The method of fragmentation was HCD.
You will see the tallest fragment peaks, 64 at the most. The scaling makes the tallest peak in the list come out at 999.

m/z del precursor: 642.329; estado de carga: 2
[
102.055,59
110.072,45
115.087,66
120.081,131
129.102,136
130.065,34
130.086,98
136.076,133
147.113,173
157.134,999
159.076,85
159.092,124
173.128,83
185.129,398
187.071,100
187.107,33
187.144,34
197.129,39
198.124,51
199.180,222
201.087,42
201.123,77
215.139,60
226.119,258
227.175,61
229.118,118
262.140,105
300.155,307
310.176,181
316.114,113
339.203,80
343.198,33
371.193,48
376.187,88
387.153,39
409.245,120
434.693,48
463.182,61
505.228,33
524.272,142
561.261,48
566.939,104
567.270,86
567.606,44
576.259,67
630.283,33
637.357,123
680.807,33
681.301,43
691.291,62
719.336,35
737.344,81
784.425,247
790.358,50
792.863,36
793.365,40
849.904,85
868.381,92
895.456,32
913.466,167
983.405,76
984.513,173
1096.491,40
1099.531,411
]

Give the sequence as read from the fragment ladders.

The neutral mass is 1282.643 Da for the 2+ precursor at m/z 642.329.

Reading from the C-terminal end, the y series starts at water plus a proton (19.018):
y1 147.113: +128.095 = K
y2 310.176: +163.063 = Y
y3 409.245: +99.069 = V
y4 524.272: +115.027 = D
y5 637.357: +113.085 = L/I
y6 784.425: +147.068 = F
y7 913.466: +129.041 = E
y8 984.513: +71.047 = A
y9 1099.531: +115.018 = D
From the end of the y ladder to the whole peptide (MH+): 184.12 = maybe A + L/I; order not shown

b series, reading in from the N-terminus, initial value a proton (1.007):
b2 185.129: +184.122 = maybe A + L/I; order not shown
b3 300.155: +115.026 = D
b4 371.193: +71.038 = A

So far the sequence reads <184.122>DAEFLDVYK, with masses in place of the unread parts. L stands for leucine or isoleucine, which have the same mass.

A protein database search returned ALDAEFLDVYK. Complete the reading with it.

AL accounts for the 184.122 gap (calc. 184.121).
The whole peptide comes to 1282.645 Da, against 1282.643 measured.

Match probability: 99%
Peaks accounted for: 102.055 -> immonium E | 120.081 -> immonium F | 129.102 -> y1-H2O | 130.086 -> y1-NH3 | 136.076 -> immonium Y | 147.113 -> y1 | 157.134 -> a2 | 159.076 -> int. DA-CO | 185.129 -> b2 | 187.071 -> int. DA | 201.087 -> int. AE | 201.123 -> int. LD-CO | 229.118 -> int. LD | 300.155 -> b3 | 310.176 -> y2 | 316.114 -> int. DAE | 343.198 -> a4 | 371.193 -> b4 | 376.187 -> int. FLD | 409.245 -> y3 | 463.182 -> int. DAEF | 505.228 -> int. EFLD | 524.272 -> y4 | 637.357 -> y5 | 784.425 -> y6 | 895.456 -> y7-H2O | 913.466 -> y7 | 984.513 -> y8 | 1099.531 -> y9